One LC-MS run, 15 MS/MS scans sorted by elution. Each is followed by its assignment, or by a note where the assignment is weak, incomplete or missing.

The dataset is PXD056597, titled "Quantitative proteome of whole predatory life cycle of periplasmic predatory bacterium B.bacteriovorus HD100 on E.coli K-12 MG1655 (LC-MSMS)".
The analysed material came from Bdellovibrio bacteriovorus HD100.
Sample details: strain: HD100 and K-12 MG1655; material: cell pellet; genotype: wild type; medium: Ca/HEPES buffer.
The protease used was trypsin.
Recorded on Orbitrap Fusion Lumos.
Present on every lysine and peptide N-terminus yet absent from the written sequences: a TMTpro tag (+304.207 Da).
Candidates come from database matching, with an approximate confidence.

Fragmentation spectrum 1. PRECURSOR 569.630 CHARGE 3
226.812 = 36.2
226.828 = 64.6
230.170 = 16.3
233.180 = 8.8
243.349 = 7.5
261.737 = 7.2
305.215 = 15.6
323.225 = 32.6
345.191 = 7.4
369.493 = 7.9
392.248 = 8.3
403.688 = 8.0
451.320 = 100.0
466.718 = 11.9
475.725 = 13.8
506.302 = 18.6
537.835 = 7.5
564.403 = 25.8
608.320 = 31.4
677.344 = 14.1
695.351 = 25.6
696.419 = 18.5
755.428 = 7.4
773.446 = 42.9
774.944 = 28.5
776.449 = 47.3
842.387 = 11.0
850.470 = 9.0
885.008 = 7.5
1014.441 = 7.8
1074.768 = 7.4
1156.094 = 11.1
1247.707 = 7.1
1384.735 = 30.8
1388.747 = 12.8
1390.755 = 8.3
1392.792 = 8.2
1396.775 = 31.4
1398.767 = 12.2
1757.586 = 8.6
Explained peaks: 305.215 cleaved tag; 392.248 b1+; 451.320 y1+; 564.403 y2+; 608.320 b3+; 677.344 b4-H2O+; 695.351 b4+; 842.387 b5+; 1014.441 b7+
Sequence: STDSM[Oxidation]GDELK
Estimated confidence: confident, 99%
Could also be: none found
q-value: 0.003; From protein: Putative sec-independent protein translocase protein (tatB, Q6MGQ8); Position in protein: 42-51

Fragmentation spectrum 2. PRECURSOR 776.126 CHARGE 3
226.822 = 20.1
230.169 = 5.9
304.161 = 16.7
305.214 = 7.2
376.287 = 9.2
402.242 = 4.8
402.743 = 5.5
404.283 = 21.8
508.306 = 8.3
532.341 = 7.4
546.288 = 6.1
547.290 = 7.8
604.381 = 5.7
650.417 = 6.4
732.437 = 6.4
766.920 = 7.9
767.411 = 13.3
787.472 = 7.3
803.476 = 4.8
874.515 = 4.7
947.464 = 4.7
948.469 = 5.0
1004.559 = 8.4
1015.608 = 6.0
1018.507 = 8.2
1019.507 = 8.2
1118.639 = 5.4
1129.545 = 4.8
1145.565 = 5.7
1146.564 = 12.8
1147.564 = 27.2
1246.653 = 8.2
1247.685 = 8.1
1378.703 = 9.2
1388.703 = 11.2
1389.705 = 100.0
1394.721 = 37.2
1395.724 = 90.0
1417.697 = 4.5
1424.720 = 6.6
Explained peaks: 305.214 cleaved tag; 508.306 b3++; 650.417 y3+; 787.472 y4+; 874.515 b10++; 1015.608 b3+
Sequence: YKDPQTVVHAQK
Estimated confidence: probable, 90%
Could also be: none found
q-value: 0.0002; From protein: NadR/Ttd14 AAA domain-containing protein (Bd2390, Q6MKJ8); Position in protein: 50-61

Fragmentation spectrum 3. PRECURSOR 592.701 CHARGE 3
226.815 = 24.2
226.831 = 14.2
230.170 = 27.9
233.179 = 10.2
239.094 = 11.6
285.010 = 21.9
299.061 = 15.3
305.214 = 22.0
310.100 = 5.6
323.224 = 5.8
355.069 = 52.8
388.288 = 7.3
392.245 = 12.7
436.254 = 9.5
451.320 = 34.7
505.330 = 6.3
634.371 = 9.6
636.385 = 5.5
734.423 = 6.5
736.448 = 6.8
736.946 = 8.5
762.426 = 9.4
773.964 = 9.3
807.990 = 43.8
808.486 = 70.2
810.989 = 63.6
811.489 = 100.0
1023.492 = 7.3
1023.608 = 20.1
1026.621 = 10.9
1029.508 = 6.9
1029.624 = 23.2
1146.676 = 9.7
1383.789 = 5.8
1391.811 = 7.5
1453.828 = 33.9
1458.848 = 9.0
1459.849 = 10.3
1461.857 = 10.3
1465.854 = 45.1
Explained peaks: 305.214 cleaved tag; 392.245 b1+; 451.320 y1+; 505.330 b2+; 634.371 b3+; 636.385 y5++; 762.426 b4+
Sequence: SLEQMKK
Estimated confidence: probable, 90%
Could also be: none found
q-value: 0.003; From protein: Putative disulphide-isomerase (Bd1341, Q6MNB8); Position in protein: 549-555

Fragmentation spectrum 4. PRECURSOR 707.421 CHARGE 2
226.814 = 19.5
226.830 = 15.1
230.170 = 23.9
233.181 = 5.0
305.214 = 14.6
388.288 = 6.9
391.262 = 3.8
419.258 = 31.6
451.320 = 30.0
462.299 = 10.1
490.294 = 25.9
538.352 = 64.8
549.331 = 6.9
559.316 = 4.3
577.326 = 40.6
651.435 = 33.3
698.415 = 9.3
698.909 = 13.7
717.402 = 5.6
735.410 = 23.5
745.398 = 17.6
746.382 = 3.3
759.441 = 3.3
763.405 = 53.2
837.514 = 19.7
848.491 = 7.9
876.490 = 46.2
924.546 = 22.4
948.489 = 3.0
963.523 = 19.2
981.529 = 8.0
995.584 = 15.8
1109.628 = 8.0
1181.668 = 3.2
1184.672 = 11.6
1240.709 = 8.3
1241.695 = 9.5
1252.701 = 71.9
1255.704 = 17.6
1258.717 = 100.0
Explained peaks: 305.214 cleaved tag; 391.262 a1+; 419.258 b1+; 451.320 y1+; 462.299 a2+; 490.294 b2+; 538.352 y2+; 549.331 a3+; 559.316 b3-H2O+; 577.326 b3+; 651.435 y3+; 698.415 prec-H2O++; 698.909 prec-NH3++; 735.410 a4+; 745.398 b4-H2O+; 746.382 b4-NH3+; 763.405 b4+; 837.514 y4+; 848.491 a5+; 876.490 b5+; 924.546 y5+; 963.523 b6+; 995.584 y6+
Sequence: NASWISK
Estimated confidence: confident, 99%
Could also be: none found
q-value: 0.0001

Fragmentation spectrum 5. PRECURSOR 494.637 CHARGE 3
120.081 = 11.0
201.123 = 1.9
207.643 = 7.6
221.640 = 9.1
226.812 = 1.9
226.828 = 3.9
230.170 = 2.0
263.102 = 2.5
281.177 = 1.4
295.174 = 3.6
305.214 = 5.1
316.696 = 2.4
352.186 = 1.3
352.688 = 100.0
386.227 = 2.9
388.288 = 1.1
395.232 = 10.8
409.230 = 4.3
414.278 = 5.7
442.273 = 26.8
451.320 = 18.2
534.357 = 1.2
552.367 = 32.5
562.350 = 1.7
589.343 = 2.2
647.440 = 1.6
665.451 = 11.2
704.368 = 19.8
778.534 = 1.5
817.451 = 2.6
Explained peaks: 120.081 immonium F; 221.640 b1++; 263.102 internal FD; 295.174 b2++; 305.214 cleaved tag; 352.688 b3++; 409.230 b4++; 414.278 a1+; 442.273 b1+; 451.320 y1+; 534.357 y2-H2O+; 552.367 y2+; 589.343 b2+; 647.440 y3-H2O+; 665.451 y3+; 704.368 b3+; 778.534 y4+; 817.451 b4+
Sequence: HFDILTK
Estimated confidence: possible, 50%
Could also be: HFDLLTK - possible, 50%
Leucine and isoleucine cannot be told apart here.

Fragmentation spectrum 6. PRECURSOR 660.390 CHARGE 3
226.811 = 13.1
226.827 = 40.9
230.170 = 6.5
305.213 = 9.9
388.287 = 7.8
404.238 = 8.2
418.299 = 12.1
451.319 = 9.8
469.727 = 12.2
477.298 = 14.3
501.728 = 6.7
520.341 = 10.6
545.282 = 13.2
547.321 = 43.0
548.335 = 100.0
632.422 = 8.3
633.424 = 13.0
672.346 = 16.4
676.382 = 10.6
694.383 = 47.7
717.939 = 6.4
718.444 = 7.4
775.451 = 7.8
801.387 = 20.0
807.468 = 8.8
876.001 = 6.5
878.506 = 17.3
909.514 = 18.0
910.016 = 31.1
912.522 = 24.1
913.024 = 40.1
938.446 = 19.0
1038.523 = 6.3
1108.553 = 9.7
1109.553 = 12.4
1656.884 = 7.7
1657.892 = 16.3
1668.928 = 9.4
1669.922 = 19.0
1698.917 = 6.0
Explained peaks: 305.213 cleaved tag; 418.299 b1+; 545.282 y4+; 676.382 b3+; 717.939 b7++; 718.444 b7++ 13C; 775.451 b4+
Sequence: IEEVLNKPSWR
Estimated confidence: probable, 90%
Could also be: none found
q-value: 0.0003; From protein: Abasic site processing protein (Bd1902, Q6MLV2); Position in protein: 78-88

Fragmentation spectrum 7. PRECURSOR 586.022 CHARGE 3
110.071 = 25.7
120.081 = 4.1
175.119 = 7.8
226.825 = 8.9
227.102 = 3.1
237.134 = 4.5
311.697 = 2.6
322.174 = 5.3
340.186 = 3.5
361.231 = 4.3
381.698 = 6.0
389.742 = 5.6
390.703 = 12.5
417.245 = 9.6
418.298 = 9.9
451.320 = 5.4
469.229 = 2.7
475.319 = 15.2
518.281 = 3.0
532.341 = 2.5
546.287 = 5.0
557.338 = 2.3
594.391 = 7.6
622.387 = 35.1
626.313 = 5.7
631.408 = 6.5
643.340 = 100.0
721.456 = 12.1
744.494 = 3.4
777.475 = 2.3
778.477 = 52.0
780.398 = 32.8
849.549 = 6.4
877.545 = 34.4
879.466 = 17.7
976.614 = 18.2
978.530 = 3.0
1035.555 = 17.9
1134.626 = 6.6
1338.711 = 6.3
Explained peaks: 451.320 y1+; 475.319 b2+; 532.341 b3+; 631.408 b4+; 744.494 b5+
Sequence: VAGVIPDYSVK
Estimated confidence: probable, 90%
Could also be: none found
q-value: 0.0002; From protein: Amine oxidase, flavin-containing (Bd2540, Q6MK71); Position in protein: 274-284
Probably mixed in: IGFVGVVHPELER, charge 3, m/z 586.01; its peaks: 175.119 y1+; 417.245 y3+; 546.287 y4+; 622.387 b3+; 643.340 y5+; 721.456 b4+; 778.477 b5+; 780.398 y6+; 877.545 b6+; 879.466 y7+; 976.614 b7+; 978.530 y8+; 1035.555 y9+; 1134.626 y10+; 1338.711 y12+

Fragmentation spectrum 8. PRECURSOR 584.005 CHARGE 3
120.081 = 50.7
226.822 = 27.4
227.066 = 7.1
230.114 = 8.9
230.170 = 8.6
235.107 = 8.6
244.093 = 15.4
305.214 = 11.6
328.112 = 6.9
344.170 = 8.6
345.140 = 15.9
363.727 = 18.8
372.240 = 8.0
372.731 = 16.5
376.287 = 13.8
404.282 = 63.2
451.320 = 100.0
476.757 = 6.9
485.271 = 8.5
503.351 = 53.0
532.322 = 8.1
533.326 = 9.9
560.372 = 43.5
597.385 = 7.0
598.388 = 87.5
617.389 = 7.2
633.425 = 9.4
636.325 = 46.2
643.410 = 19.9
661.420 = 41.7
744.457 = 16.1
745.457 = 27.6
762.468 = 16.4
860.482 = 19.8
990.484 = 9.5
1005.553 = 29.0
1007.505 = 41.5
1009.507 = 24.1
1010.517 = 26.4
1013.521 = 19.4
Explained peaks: 120.081 immonium F; 230.114 internal TQ; 244.093 internal QD; 305.214 cleaved tag; 345.140 internal TQD; 376.287 a1+; 404.282 b1+; 451.320 y1+; 503.351 b2+; 560.372 b3+; 598.388 y2+; 633.425 a4+; 643.410 b4-H2O+; 661.420 b4+; 744.457 b5-H2O+; 745.457 y3+; 762.468 b5+; 860.482 y4+; 1005.553 b7+
Sequence: VVGTTQDFFK
Estimated confidence: confident, 99%
Could also be: none found
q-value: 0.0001; From protein: ABC-type antimicrobial peptide transporter, permease component (Bd1112, Q6MNW8); Position in protein: 113-122

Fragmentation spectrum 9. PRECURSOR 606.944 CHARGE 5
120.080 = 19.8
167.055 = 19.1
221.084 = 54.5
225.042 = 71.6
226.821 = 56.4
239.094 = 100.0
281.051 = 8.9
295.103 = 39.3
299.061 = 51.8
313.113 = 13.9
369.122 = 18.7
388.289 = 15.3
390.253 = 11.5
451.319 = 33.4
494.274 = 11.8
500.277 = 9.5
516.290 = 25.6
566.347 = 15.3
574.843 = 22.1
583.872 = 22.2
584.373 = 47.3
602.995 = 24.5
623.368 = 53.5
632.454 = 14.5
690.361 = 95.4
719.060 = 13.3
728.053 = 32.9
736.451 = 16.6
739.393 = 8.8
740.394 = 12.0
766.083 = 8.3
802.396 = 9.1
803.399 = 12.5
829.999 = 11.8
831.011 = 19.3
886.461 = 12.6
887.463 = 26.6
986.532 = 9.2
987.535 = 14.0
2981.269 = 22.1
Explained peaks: 120.080 immonium F; 451.319 y1+; 516.290 b8+++; 566.347 y2+; 602.995 b10+++; 623.368 y3+; 690.361 b12+++; 728.053 b13+++; 736.451 y4+
Sequence: AYHVHSDKPYFDLIIGDK
Estimated confidence: confident, 99%
Could also be: none found
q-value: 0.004; From protein: Glutathione S-transferase family protein (gst, Q6MIC7); Position in protein: 2-19

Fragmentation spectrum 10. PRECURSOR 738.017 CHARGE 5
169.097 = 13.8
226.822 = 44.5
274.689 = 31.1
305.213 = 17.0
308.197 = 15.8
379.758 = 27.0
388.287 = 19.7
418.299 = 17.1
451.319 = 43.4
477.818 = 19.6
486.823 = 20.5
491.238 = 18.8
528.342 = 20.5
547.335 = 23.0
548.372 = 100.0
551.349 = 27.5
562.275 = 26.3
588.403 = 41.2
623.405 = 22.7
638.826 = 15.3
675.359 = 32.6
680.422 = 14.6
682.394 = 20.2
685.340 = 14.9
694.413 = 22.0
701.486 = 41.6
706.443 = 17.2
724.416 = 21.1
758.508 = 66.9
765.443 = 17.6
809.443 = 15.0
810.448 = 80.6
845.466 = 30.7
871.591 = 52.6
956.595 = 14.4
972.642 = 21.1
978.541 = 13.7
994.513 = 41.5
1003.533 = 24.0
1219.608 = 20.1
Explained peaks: 274.689 y2++; 305.213 cleaved tag; 308.197 internal PPI; 451.319 y1+; 547.335 b2+; 548.372 y2+; 694.413 b3+; 765.443 b4+; 994.513 b6+
Sequence: EIFANDPNAGTPAAAAAAKPPIPAAMAPK
Estimated confidence: possible, 60%
Could also be: none found
Probably mixed in: VFM[Oxidation]QPASEGTGIIAGGAMR, charge 3, m/z 738.38; its peaks: 491.238 y5+; 551.349 b2+; 562.275 y6+; 675.359 y7+; 845.466 y9+; 1003.533 y11+; 1219.608 y13+

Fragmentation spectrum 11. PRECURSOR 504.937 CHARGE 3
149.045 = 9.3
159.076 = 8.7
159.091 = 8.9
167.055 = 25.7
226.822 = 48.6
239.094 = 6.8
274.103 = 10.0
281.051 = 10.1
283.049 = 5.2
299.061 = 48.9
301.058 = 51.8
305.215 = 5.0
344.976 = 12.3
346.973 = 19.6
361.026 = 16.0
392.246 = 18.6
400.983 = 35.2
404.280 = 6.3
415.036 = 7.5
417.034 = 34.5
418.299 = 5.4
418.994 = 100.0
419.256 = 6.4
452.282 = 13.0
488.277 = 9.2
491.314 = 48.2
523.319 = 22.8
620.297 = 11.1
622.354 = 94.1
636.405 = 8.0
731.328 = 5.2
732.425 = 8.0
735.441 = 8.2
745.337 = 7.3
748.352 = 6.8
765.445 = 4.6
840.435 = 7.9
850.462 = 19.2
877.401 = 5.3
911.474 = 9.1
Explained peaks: 159.091 immonium W; 305.215 cleaved tag; 452.282 b1+; 523.319 b2+; 620.297 y4+; 636.405 b3+; 731.328 y5-NH3+; 748.352 y5+; 765.445 b4+; 877.401 y6+
Sequence: FALEQWQMR
Estimated confidence: probable, 90%
Could also be: none found
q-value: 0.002; From protein: Mg2+ and Co2+ transporter (corB, Q6MP82); Position in protein: 331-339

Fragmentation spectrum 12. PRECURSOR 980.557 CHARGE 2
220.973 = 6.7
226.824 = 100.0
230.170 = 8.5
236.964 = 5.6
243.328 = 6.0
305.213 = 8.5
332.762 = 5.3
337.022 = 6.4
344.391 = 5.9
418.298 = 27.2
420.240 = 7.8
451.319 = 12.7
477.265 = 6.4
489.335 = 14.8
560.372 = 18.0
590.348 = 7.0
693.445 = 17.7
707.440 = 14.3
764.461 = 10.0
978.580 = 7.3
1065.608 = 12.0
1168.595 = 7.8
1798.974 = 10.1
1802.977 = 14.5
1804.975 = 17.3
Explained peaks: 305.213 cleaved tag; 418.298 b1+; 451.319 y1+; 489.335 b2+; 560.372 b3+; 693.445 y3+; 707.440 b4+; 764.461 b5+; 978.580 y6+; 1065.608 y7+; 1168.595 b9+
Sequence: LAAFGMSGEVIEK
Estimated confidence: confident, 99%
Could also be: none found
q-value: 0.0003; From protein: Nitrogen fixation specific regulatory protein NifA (nifA, Q6MRD2); Position in protein: 149-161

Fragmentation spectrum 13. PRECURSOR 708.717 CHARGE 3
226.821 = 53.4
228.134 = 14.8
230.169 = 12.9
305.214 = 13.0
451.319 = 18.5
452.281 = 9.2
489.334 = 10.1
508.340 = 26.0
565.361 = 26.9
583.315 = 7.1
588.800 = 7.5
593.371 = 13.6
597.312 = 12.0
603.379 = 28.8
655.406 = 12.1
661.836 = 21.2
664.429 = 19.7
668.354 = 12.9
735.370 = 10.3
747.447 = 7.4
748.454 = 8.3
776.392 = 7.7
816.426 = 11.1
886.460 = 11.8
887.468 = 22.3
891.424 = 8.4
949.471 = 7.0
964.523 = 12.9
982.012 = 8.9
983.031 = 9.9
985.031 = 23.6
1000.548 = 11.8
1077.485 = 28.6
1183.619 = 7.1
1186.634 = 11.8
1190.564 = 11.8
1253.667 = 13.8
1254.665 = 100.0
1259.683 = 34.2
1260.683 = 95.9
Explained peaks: 305.214 cleaved tag; 451.319 y1+; 508.340 y2+; 588.800 b8-NH3++; 597.312 b8++; 655.406 y3+; 661.836 b9++; 735.370 b10++
Sequence: RDAFEAAQEFFGK
Estimated confidence: probable, 90%
Could also be: none found
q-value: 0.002; From protein: Uncharacterized protein (Bd0635, Q6MQ49); Position in protein: 139-151

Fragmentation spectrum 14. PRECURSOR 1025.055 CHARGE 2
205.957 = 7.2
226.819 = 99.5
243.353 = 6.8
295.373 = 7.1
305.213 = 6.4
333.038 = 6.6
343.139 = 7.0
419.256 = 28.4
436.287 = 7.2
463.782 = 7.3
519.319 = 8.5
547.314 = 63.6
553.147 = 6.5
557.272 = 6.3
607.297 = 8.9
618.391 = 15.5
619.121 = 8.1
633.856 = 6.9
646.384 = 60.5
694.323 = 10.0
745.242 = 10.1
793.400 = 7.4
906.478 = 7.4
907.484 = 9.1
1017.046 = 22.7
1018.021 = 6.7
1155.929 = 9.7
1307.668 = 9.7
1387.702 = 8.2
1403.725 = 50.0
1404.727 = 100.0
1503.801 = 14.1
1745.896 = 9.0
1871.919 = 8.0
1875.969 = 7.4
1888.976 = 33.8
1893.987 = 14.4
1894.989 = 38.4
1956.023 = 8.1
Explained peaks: 305.213 cleaved tag; 419.256 b1+; 519.319 a2+; 547.314 b2+; 607.297 y5+; 618.391 a3+; 646.384 b3+; 694.323 y6+; 793.400 y7+; 906.478 y8+; 1403.725 y13+
Sequence: NQVPSIAEIVSGNNFR
Estimated confidence: probable, 90%
Could also be: none found
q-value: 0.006; From protein: Uncharacterized protein (Bd3026, Q6MIW9); Position in protein: 1264-1279

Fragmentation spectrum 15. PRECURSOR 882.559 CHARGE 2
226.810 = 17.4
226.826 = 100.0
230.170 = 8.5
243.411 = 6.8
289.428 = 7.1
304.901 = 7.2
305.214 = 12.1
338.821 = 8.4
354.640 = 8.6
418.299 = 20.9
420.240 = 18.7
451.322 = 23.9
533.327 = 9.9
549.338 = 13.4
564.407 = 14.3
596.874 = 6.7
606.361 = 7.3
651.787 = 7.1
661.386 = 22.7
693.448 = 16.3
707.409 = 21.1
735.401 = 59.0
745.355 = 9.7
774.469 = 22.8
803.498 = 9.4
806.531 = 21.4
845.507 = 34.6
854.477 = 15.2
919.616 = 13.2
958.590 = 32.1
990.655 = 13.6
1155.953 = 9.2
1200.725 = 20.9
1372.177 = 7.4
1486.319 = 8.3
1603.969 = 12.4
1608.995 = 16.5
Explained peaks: 305.214 cleaved tag; 420.240 b1+; 451.322 y1+; 533.327 b2+; 564.407 y2+; 661.386 b3+; 693.448 y3+; 774.469 b4+; 806.531 y4+; 845.507 b5+; 919.616 y5+; 958.590 b6+; 990.655 y6+; 1200.725 b8+
Sequence: DLQLAILELK
Estimated confidence: confident, 99%
Could also be: none found
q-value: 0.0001; From protein: Putative type 4 fimbrial biogenesis protein PilM (pilM, Q6MMP1); Position in protein: 378-387